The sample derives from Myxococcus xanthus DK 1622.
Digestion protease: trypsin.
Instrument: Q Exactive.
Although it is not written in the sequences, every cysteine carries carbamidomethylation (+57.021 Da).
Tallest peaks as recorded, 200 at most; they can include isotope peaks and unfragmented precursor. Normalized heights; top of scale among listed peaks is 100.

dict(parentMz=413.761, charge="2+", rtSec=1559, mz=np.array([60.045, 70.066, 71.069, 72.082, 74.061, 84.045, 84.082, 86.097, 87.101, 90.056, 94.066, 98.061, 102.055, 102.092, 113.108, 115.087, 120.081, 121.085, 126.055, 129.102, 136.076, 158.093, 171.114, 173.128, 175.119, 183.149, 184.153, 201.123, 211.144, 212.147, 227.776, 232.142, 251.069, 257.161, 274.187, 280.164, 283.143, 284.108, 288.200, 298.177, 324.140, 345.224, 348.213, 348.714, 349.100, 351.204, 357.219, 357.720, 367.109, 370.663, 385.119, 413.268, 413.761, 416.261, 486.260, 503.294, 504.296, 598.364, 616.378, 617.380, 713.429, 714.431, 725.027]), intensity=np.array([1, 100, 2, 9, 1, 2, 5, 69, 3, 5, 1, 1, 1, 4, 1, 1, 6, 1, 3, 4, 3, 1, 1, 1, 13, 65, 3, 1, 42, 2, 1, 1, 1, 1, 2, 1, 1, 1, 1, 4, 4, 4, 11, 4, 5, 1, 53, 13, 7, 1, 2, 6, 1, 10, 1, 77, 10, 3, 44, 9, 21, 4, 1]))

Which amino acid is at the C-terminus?
Arginine, symbol R.

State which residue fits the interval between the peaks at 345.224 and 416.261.
Spacing 71.037 -> alanine (A), residue mass 71.037.

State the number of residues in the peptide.
The peptide is 8 residues long.

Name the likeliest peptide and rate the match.
LPLSAAVR (99%)

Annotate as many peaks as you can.
m/z 175.119: y1 +R
m/z 274.187: y2 +V
m/z 345.224: y3 +A
m/z 416.261: y4 +A
m/z 503.294: y5 +S
m/z 616.378: y6 +L
m/z 713.429: y7 +P
m/z 357.219: y7++
m/z 211.144: b2 +LP
m/z 158.093: y1-NH3
m/z 257.161: y2-NH3
m/z 598.364: y6-H2O
m/z 348.213: y7-H2O++
m/z 183.149: a2
m/z 413.761: precursor++
m/z 171.114: int AV
m/z 173.128: int LS-CO
m/z 201.123: int LS
m/z 280.164: int PLS-H2O
m/z 298.177: int PLS
m/z 60.045: imm. S
m/z 70.066: imm. P
m/z 72.082: imm. V
m/z 86.097: imm. L/I
m/z 71.069: imm. P isotope
m/z 87.101: imm. L/I isotope
m/z 184.153: a2 isotope
m/z 212.147: b2 isotope
m/z 348.714: y7-H2O++ isotope
m/z 357.720: y7++ isotope
m/z 504.296: y5 isotope
m/z 617.380: y6 isotope
m/z 714.431: y7 isotope

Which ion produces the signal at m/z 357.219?
For m/z 357.219, the assignment is y7++: the last 7 residues (PLSAAVR), charge 2+.

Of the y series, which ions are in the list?
y1, y2, y3, y4, y5, y6 and y7.